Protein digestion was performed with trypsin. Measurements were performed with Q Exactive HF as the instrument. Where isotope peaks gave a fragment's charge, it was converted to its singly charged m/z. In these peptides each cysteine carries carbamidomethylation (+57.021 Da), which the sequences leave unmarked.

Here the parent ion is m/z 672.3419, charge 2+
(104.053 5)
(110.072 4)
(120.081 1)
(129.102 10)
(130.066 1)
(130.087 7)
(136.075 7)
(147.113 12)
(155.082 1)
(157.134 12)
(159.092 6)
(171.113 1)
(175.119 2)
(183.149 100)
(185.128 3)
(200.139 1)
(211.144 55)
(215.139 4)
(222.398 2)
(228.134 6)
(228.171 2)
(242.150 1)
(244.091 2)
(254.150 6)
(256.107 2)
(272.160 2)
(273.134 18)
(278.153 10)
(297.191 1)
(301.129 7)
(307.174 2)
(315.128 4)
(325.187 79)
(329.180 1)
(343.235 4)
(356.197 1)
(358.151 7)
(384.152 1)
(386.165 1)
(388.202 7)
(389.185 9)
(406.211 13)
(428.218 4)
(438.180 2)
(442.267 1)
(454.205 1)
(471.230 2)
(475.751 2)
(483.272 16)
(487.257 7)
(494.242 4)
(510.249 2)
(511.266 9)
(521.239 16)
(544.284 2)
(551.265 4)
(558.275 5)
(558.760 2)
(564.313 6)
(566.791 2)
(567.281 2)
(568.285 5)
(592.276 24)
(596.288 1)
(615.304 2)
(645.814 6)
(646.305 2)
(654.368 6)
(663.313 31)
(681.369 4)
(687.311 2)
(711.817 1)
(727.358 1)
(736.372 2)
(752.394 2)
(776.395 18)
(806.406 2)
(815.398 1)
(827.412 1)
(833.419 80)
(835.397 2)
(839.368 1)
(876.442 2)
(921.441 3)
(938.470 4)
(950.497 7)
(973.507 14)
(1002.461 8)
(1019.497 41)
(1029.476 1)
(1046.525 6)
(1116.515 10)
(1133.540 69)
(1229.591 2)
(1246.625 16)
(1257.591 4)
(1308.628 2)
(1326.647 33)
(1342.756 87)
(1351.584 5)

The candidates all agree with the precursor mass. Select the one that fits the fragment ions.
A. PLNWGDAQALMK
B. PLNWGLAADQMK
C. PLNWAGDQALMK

The peptide is PLNWGLAADQMK (B). Matches among the b and y ions: 13 for A, 18 for B and 11 for C.

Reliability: confident, 99%
Ions assigned: y1 147.113, y2 278.153, y3 406.211, y4 521.239, y5 592.276, y6 663.313, y7 776.395, y8 833.419, y9 1019.497, y9^2 510.249, y10 1133.540, y11 1246.625, b2 211.144, b3 325.187, b4 511.266, b5 568.285, b6 681.369, b9 938.470, y1-H2O 129.102, y1-NH3 130.087, y3-H2O 388.202, y3-NH3 389.185, y9-NH3 1002.461, y10-NH3 1116.515, y10-NH3^2 558.760, y11-NH3 1229.591, y11-NH3^2 615.304, b3-H2O 307.174, b4-NH3 494.242, b5-NH3 551.265, b9-NH3 921.441, a2 183.149, a3 297.191, a4 483.272, int. LA-CO 157.134, int. GL 171.113, int. LA 185.128, int. LN-CO 200.139, int. LN 228.134, int. GLA 242.150, int. DQ 244.091, int. NW-CO 273.134, int. NW 301.129, int. ADQ 315.128, int. NWG 358.151, int. AADQ 386.165, M immonium 104.053, W immonium 159.092